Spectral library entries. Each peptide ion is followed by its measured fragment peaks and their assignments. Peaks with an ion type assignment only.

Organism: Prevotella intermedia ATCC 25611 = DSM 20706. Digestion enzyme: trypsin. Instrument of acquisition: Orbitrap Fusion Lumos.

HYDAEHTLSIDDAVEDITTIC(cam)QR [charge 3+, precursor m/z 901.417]
110.071 56 immonium H
136.076 25 immonium Y
175.119 18 y1
201.123 13 int(LS)
215.140 10 int(TL)
229.118 9 int(ID)
273.135 18 a2
301.130 29 b2
302.098 7 int(DDA)
344.144 10 int(IDD)
377.151 14 b6++
418.670 26 b7-H2O++
427.675 32 b7++
446.182 12 y3-NH3
463.208 27 y3
518.729 40 b9-H2O++
527.734 32 b9++
575.271 8 b10-H2O++
576.292 22 y4
616.237 25 b5
641.789 24 b11++
677.341 42 y5
690.296 15 b12-H2O++
690.799 18 b12-H2O++ 13C
699.303 85 b12++
725.301 10 a6
725.815 15 b13-H2O++
726.318 15 b13-H2O++ 13C
734.820 58 b13++
753.295 19 b6
778.388 93 y6
784.351 10 b14++
784.858 14 b14++ 13C
854.343 13 b7
891.472 48 y7
906.391 20 b16++
967.427 22 b8
1006.498 62 y8
1036.442 10 b9-H2O
1117.536 12 y9-H2O
1118.535 13 y9-H2O 13C
1135.542 100 y9
1234.609 34 y10
1305.646 18 y11
1397.602 15 b12
1420.667 20 y12
1468.637 16 b13
1535.696 19 y13
1735.804 9 y15
Confidence: 99%

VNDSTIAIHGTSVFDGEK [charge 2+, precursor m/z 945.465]
110.071 5 immonium H
129.102 10 y1-H2O
130.086 8 y1-NH3
147.113 15 y1
214.118 12 b2
230.077 9 int(ND)
258.145 5 y2-H2O
276.155 4 y2
329.146 23 b3
333.177 44 y3
373.208 5 int(STIA)
398.167 4 b4-H2O
416.177 6 b4
448.204 16 y4
499.215 17 b5-H2O
517.226 8 b5
538.754 13 y10++
577.262 5 y5-H2O
595.273 27 y5
612.299 6 b6-H2O
630.308 8 b6
683.335 11 b7-H2O
687.359 5 y13++
694.341 6 y6
701.347 8 b7
781.379 15 y7
814.428 5 b8
838.909 6 y16++
882.421 12 y8
895.932 5 y17++
921.430 7 y9-H2O
936.462 6 p-H2O++
939.441 74 y9
951.489 11 b9
1058.490 15 y10-H2O
1076.500 100 y10
1178.577 4 b12-H2O
1189.584 37 y11
1242.610 6 y12-H2O
1260.620 52 y12
1277.646 5 b13-H2O
1295.654 5 b13
1373.703 15 y13
1474.749 6 y14
1475.753 7 y14 13C
1557.749 9 b15
Confidence: 99%

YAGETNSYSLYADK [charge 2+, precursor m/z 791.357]
129.102 29 y1-H2O
136.076 100 immonium Y
147.113 26 y1
187.071 19 int(GE)
201.122 12 int(SL)
207.113 87 a2
235.108 56 b2
262.139 29 y2
288.120 13 int(GET)
292.129 26 b3
333.177 25 y3
496.241 50 y4
696.356 37 y6
859.423 26 y7
946.453 43 y8
1060.496 32 y9
1161.539 57 y10
1347.604 45 y12
Confidence: 99%

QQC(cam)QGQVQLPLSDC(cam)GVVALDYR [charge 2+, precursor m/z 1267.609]
133.043 3 immonium C(cam)
175.119 5 y1
186.087 3 int(QG)
228.134 3 int(QV)
239.114 4 b2-H2O
240.098 8 b2-NH3
257.125 5 b2
289.097 16 int(QC(cam))
314.146 5 int(QGQ)
338.183 85 y2
346.118 5 int(C(cam)QG)
399.145 5 b3-H2O
400.129 16 b3-NH3
417.155 6 b3
453.210 9 y3
474.177 9 int(QC(cam)QG)
527.204 4 b4-H2O
528.189 7 b4-NH3
566.293 5 y4
584.227 4 b5-H2O
585.209 18 b5-NH3
602.238 6 b5
637.332 16 y5
712.283 9 b6-H2O
713.269 11 b6-NH3
736.400 10 y6
811.353 5 b7-H2O
812.338 12 b7-NH3
892.489 6 y8
939.411 7 b8-H2O
1052.517 29 y9
1070.507 3 b9
1167.550 7 b10
1254.579 14 y11
1258.607 5 p-H2O++
1259.105 11 p-NH3++
1446.703 3 y13-H2O
1447.701 6 y13-NH3
1464.714 100 y13
1577.800 18 y14
1688.837 12 y15-NH3
1705.856 13 y15
1804.925 10 y16
1990.011 5 y18
Confidence: 99%